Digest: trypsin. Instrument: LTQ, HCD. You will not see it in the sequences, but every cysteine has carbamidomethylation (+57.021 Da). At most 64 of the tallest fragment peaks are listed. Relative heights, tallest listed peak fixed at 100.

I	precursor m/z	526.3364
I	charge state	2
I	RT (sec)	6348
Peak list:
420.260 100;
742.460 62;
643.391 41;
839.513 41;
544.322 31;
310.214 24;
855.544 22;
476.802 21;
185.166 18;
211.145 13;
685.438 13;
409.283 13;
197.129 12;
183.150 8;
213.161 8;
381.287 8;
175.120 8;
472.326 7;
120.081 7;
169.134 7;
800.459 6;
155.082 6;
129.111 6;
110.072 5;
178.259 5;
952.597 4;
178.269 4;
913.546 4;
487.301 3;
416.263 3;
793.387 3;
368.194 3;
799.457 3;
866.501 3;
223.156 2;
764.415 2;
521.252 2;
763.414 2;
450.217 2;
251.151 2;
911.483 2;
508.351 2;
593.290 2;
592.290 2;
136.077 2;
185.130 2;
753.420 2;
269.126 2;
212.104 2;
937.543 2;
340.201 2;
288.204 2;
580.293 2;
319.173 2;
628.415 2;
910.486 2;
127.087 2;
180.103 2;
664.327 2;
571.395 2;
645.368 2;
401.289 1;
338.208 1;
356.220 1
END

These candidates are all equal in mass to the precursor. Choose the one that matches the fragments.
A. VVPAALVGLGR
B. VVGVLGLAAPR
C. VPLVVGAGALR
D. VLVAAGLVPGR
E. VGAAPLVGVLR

The answer is VPLVVGAGALR, option C. Matched b and y ions by option: 4 for A, 3 for B, 14 for C, 6 for D and 4 for E.

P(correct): 99%
Ion assignments:
169.134: a2
175.120: y1
183.150: int PL-CO
185.130: int AL
185.166: int LV-CO
197.129: b2
211.145: int PL
213.161: int LV
288.204: y2
310.214: b3
381.287: a4
409.283: b4
416.263: y4
476.802: y10²⁺
487.301: y5
508.351: b5
544.322: y6
643.391: y7
742.460: y8
855.544: y9
952.597: y10